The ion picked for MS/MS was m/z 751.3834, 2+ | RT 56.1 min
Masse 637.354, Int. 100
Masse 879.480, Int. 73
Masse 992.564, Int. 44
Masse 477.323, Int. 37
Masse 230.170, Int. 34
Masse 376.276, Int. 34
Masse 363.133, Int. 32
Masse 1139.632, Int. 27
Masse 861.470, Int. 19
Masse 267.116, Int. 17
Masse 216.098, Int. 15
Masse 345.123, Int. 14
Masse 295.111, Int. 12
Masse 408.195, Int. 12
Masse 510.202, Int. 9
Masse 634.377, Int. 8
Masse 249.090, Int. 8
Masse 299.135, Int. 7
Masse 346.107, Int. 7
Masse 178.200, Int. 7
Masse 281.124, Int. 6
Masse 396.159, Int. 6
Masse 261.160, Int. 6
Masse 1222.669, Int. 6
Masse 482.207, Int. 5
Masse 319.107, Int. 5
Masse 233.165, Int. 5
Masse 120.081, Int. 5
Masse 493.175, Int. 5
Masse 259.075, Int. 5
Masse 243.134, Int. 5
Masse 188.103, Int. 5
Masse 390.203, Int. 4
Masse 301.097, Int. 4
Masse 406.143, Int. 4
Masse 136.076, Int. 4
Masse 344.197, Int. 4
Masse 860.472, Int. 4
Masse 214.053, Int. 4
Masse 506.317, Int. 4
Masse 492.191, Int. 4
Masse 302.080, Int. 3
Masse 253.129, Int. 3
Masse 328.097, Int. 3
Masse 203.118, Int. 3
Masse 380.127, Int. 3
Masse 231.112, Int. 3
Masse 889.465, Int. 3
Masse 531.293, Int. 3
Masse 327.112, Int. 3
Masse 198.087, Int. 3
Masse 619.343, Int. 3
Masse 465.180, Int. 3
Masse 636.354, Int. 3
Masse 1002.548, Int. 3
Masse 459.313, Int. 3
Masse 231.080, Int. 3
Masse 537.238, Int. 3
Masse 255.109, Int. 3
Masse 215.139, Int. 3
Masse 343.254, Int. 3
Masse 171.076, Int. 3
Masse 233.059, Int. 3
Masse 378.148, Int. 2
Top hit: NTM[Oxidation]FLEIC[Carbamidomethyl]TK[TMT6plex]
Estimated confidence: 99%
Competing matches: nothing close
Calculated mass: 1500.7519 Da; Explained intensity: 84%; Source protein: Complement C3 (C3, P01027)
Ions assigned:
  120.081 immonium F
  188.103 a2
  198.087 b2-H2O
  215.139 internal LE-CO
  216.098 b2
  230.170 whole tag
  231.080 internal TM[Oxidation]-H2O
  233.165 internal FL-CO
  243.134 internal LE
  249.090 internal TM[Oxidation]
  261.160 internal FL
  267.116 internal M[Oxidation]F-CO
  295.111 internal M[Oxidation]F
  299.135 b3-CH4SO
  345.123 b3-H2O
  346.107 b3-NH3
  363.133 b3
  376.276 y1
  378.148 internal TM[Oxidation]F-H2O
  390.203 internal FLE
  396.159 internal TM[Oxidation]F
  408.195 internal M[Oxidation]FL
  459.313 y2-H2O
  477.323 y2
  482.207 a4
  492.191 b4-H2O
  493.175 b4-NH3
  510.202 b4
  537.238 internal M[Oxidation]FLE
  619.343 y3-H2O
  637.354 y3
  861.470 y5-H2O
  879.480 y5
  992.564 y6
  1139.632 y7
  1222.669 y8-CH4SO

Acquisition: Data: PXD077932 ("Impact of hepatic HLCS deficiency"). Sample source (organism): Mus musculus. The protease here was trypsin. Spectra from Orbitrap Fusion Lumos, fragmentation method HCD.